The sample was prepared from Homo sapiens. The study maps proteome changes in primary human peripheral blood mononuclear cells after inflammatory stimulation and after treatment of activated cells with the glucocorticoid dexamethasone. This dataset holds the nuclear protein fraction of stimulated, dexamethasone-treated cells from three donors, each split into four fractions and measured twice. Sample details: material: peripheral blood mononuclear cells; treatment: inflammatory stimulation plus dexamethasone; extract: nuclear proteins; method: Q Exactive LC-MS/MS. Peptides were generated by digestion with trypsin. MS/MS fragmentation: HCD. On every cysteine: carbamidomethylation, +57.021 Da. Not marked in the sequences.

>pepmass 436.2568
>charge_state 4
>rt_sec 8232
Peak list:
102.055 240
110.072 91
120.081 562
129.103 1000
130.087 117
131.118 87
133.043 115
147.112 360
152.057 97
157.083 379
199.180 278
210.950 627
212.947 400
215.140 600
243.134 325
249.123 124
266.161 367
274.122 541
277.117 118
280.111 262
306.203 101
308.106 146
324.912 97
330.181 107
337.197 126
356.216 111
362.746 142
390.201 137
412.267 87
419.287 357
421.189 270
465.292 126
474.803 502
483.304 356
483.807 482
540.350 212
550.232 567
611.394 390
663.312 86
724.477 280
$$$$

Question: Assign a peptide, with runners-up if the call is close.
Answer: ICFELLELLKAHKK
Estimated probability: 0.99

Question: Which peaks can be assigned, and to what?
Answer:
102.055: E immonium
110.072: H immonium
120.081: F immonium
129.103: y1-H2O
130.087: y1-NH3
133.043: C(cam) immonium
147.112: y1
215.140: int. EL-CO
243.134: int. EL
249.123: int. FE-CO
266.161: int. HK
274.122: b2
277.117: int. FE
280.111: int. CF-CO
306.203: y5 2+
308.106: int. CF
337.197: int. KAH
356.216: int. ELL
362.746: y6 2+
390.201: int. FEL
412.267: y3
419.287: y7 2+
421.189: b3
465.292: y4-H2O
474.803: y8-H2O 2+
483.304: y4
483.807: y8 2+
540.350: y9 2+
550.232: b4
611.394: y5
663.312: b5
724.477: y6

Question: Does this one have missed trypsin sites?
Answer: It contains 2, located after K10 and K13.